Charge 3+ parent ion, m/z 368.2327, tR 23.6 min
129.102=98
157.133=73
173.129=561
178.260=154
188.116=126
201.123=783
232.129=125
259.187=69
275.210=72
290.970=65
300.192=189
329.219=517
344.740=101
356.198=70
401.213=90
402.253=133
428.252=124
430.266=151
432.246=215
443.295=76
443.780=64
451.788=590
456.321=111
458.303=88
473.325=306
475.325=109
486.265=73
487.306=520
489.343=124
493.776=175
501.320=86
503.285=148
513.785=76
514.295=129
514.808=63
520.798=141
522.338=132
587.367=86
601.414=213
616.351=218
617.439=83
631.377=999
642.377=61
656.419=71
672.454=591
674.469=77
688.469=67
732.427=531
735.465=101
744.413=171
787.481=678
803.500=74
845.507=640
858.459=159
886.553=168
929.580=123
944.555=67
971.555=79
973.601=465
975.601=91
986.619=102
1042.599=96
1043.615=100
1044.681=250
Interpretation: TVVDAKTLKK (confidence 99%)
Theoretical neutral mass: 1101.6758 Da | Error: +0.5 ppm | Explained intensity: 66% | Bond coverage: 9 of 9 | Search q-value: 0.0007 | Protein: X-ray repair cross-complementing protein 5 (XRCC5, P13010) | Location: 277-286 | Protein's organism: Homo sapiens | Measured neutral mass: 1101.676 Da
Fragment annotation:
m/z 129.10: y1-H2O
m/z 173.13: a2
m/z 201.12: b2
m/z 259.19: z2
m/z 275.21: y2
m/z 300.19: b3
m/z 344.74: y6++
m/z 402.25: y7++
m/z 432.25: c4
m/z 443.78: z8++
m/z 451.79: y8++
m/z 473.33: z4
m/z 486.27: b5
m/z 487.31: c9++
m/z 489.34: y4
m/z 501.32: y9++
m/z 503.29: c5
m/z 601.41: z5
m/z 617.44: y5
m/z 631.38: c6
m/z 672.45: z6
m/z 688.47: y6
m/z 732.43: c7
m/z 787.48: z7
m/z 803.50: y7
m/z 845.51: c8
m/z 886.55: z8
m/z 973.60: c9

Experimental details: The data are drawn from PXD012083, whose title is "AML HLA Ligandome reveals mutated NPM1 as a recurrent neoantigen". Origin (species): Homo sapiens. Sample conditions: clinical group: acute myeloid leukemia; extract: HLA-bound peptides (immunoprecipitation). The experiment did not involve protease digestion of the sample. Ions fragmented via EThcD.